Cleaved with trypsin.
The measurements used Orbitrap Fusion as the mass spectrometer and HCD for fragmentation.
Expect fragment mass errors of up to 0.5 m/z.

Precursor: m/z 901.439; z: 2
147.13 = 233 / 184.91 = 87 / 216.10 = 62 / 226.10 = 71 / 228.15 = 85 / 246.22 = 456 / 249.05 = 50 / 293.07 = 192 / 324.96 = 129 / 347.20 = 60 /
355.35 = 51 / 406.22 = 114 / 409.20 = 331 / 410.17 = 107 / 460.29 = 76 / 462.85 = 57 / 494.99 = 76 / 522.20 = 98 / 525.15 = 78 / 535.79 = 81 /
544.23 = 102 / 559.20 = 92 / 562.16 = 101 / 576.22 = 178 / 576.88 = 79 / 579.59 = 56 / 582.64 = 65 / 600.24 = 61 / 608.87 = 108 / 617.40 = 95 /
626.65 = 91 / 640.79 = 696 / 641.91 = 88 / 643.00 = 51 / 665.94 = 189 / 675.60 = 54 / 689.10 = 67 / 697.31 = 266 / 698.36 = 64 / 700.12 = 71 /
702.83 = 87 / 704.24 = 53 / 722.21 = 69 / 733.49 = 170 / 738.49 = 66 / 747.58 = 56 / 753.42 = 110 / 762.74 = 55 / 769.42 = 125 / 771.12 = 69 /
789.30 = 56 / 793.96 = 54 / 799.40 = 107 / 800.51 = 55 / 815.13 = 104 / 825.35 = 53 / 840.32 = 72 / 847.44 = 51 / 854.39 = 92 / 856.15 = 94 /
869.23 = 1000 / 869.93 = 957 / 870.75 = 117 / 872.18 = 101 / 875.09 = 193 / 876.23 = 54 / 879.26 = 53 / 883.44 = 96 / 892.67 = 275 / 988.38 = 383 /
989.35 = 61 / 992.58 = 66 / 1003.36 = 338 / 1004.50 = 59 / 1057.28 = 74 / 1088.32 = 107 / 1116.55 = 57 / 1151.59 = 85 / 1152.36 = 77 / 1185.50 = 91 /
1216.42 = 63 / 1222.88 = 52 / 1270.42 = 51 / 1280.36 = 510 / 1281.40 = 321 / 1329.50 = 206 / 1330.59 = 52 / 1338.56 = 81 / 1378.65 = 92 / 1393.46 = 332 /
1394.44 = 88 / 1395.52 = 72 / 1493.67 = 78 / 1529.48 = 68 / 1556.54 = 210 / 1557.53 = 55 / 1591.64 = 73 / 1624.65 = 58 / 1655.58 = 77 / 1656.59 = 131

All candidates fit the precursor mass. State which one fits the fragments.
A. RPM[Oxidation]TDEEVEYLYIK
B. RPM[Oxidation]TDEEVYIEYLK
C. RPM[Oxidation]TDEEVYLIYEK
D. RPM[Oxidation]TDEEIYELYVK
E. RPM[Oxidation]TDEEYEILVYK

RPM[Oxidation]TDEEIYELYVK, labeled D. The matched b and y ions number 5 for A, 5 for B, 5 for C, 17 for D and 11 for E.

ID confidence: 99%
Interpreted peaks: 640.79 [b10^2] | 1280.36 [b10] | 246.22 [y2] | 988.38 [b8] | 1393.46 [b11] | 409.20 [y3] | 1281.40 [b10 M+1] | 892.67 [p-H2O^2] | 697.31 [b11^2] | 147.13 [y1] | 1556.54 [b12] | 875.09 [b7] | 576.22 [b9^2] | 410.17 [y3 M+1] | 522.20 [y4] | 617.40 [b5] | 1185.50 [y9] | 1394.44 [b11 M+1] | 1151.59 [b9] | 228.15 [y2-H2O] | 1655.58 [b13] | 226.10 [a2] | 600.24 [b5-NH3] | 989.35 [b8 M+1] | 1557.53 [b12 M+1] | 876.23 [b7 M+1]